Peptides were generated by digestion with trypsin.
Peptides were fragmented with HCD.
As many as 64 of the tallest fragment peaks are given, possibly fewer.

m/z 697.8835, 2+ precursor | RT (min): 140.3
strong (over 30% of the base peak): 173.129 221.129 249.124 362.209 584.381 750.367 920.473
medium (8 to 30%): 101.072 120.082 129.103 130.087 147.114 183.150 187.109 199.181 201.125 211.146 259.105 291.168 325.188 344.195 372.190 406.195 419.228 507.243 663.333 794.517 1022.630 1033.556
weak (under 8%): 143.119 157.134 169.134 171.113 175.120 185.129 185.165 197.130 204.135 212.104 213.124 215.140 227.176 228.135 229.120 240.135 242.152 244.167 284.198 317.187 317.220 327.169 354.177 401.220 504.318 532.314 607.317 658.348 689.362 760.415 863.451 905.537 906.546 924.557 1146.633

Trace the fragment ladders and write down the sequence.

Precursor (2+) at m/z 697.8835: neutral mass 1393.752 Da.

From the C-terminus, the y series, with water plus one proton (19.018) as its origin:
y1 147.114: +128.096 = K
y2 204.135: +57.021 = G
y3 291.168: +87.033 = S
y4 406.195: +115.027 = tentatively D
y5 507.243: +101.048 = T
y ion 663.333: +156.090 = a gap consistent with R, or G + V
y ion 750.367: +87.034 = S
y ion 863.451: +113.084 = L/I
y ion 920.473: +57.022 = G
y ion 1033.556: +113.083 = L/I
y ion 1146.633: +113.077 = L/I
From the final y ion to the whole peptide (MH+): 248.13 = a gap consistent with F + T

b ions in order from the N-terminus, measured from a proton (1.007):
b2 249.124: +248.117 = a gap consistent with F + T
b3 362.209: +113.085 = L/I
b5 532.314: +170.105 = a gap consistent with A + V, or G + L/I

These singly charged ions give only part of the sequence: [gap 248.117]LLGLS[gap 156.090]T[gap 115.027]SGK. L is written for L/I.

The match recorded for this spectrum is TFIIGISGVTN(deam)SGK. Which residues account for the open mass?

- TF: calculated 248.116, observed 248.117
- GV: calculated 156.090, observed 156.090
- N(deam): calculated 115.027, observed 115.027
Whole peptide: calculated 1393.745 Da, measured 1393.752.

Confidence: secure
Matched peaks:
ion	m/z
F immonium	120.082
y1-H2O	129.103
y1-NH3	130.087
internal-IG-CO	143.119
y1	147.114
internal-IG	171.113
internal-IS-CO	173.129
y2-NH3	187.109
internal-II-CO	199.181
internal-IS	201.125
y2	204.135
a2	221.129
internal-II	227.176
b2	249.124
internal-IIG	284.198
y3	291.168
b3-H2O	344.195
b3	362.209
y4	406.195
a5	504.318
y5	507.243
b5	532.314
y7	663.333
y8	750.367
y9	863.451
y10	920.473
y11	1033.556
y12	1146.633